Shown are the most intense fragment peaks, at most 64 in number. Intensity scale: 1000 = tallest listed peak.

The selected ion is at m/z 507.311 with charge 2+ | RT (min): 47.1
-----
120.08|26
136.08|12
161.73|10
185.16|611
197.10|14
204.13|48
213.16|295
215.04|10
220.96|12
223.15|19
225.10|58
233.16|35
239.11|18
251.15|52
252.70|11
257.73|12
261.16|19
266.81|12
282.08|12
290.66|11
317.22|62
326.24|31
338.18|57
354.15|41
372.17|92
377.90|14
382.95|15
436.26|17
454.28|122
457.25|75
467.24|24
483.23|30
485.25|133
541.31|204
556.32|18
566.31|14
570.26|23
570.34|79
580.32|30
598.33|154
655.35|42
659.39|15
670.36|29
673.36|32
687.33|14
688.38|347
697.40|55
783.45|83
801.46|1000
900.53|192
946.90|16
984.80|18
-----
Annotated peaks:
y2+ +GK: 204.13
y3+ +L: 317.22
y4+ +H: 454.28
y5+ +S: 541.31
y6+ +F: 688.38
y7+ +L: 801.46
y8+ +V: 900.53
b2+ +IV: 213.16
b3+ +L: 326.24
b6+ +FSH: 697.40
y4-H2O+: 436.26
y6-H2O+: 670.36
y7-H2O+: 783.45
a2+: 185.16
internal-SH-CO: 197.10
internal-HL-CO: 223.15
internal-SH: 225.10
internal-LF-CO: 233.16
internal-HL: 251.15
internal-LF: 261.16
internal-SHL: 338.18
internal-FSH-H2O: 354.15
internal-FSH: 372.17
internal-LFSH: 485.25
imm F: 120.08
Possible sequences:
- IVLFSHLGK (high)
PTMs: none
Calculated mass: 1012.6070 Da
Bond coverage: 7 of 8
Measured neutral mass: 1012.607 Da

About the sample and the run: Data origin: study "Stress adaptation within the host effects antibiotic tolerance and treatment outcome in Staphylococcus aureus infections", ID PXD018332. The sample was prepared from Staphylococcus aureus. Experimental condition: extract: insoluble protein fraction, trypsin digest. Digested with trypsin. Run on Q Exactive.